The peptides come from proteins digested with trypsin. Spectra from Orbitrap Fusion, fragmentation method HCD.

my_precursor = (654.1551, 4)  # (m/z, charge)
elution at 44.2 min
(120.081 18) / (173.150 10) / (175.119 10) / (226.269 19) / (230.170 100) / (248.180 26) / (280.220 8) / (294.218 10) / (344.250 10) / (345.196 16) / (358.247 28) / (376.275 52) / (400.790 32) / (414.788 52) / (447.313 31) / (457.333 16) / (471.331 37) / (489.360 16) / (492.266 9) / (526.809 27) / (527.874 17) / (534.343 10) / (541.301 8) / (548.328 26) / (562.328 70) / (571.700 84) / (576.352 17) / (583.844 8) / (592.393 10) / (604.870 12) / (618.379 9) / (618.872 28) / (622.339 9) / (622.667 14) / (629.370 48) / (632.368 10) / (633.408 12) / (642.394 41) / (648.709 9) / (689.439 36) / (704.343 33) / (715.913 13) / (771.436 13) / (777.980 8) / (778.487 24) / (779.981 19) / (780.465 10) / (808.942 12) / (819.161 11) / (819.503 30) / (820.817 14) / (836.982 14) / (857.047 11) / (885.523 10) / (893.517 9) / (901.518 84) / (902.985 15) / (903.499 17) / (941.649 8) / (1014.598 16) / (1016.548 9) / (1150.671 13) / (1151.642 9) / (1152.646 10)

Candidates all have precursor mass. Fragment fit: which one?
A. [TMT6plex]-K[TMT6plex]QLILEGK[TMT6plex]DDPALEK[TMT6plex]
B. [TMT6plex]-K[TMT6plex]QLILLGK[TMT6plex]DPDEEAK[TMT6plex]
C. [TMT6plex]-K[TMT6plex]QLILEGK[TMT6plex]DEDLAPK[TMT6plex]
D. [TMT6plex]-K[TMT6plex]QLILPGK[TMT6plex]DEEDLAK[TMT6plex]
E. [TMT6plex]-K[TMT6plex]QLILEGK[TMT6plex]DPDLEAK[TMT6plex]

(E)
The number of matched b and y ions is 17 for A, 11 for B, 15 for C, 10 for D and 19 for E.

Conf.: 0.99
Peak identities: 230.170 (tag ion), 294.218 (b1^2+), 358.247 (b2^2+), 376.275 (y1), 414.788 (b3^2+), 447.313 (y2), 471.331 (b4^2+), 527.874 (b5^2+), 571.700 (b9^3+), 576.352 (y3), 592.393 (b6^2+), 642.394 (b11^3+), 689.439 (y4), 715.913 (y9^2+), 771.436 (y10-H2O^2+), 836.982 (y11^2+), 857.047 (b9^2+), 893.517 (y12^2+), 901.518 (y6), 941.649 (b4), 1016.548 (y7)